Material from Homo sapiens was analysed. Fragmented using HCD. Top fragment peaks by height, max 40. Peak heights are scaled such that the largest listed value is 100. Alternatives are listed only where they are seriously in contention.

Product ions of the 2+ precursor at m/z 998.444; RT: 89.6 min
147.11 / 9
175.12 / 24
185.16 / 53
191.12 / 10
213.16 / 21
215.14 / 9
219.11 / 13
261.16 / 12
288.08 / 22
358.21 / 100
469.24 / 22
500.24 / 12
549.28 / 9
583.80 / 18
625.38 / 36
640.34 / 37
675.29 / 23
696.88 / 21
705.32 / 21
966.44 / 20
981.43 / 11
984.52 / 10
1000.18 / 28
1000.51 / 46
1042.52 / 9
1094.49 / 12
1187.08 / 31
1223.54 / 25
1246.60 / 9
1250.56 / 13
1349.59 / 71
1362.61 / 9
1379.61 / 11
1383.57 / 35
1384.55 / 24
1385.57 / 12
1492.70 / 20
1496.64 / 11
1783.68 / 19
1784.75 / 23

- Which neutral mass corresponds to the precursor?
  Applying (m/z − 1.00728) × 2 yields 1994.873 Da.

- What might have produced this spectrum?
  VIDGDLC[Carbamidomethyl]EQFNSMEPNK
Match confidence: 99%

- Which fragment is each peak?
  147.11: y1
185.16: a2
213.16: b2
261.16: y2
288.08: internal DGD
358.21: y3
469.24: y4-H2O
500.24: b5
705.32: y6
966.44: y8
1094.49: y9
1223.54: y10
1383.57: y11
1496.64: y12

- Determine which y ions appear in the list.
  y1, y2, y3, y6, y8, y9, y10, y11 and y12.

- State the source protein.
  Splicing factor 3B subunit 3 (SF3B3, Q15393), residues 1173 to 1189.

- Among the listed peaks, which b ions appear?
  b2 and b5.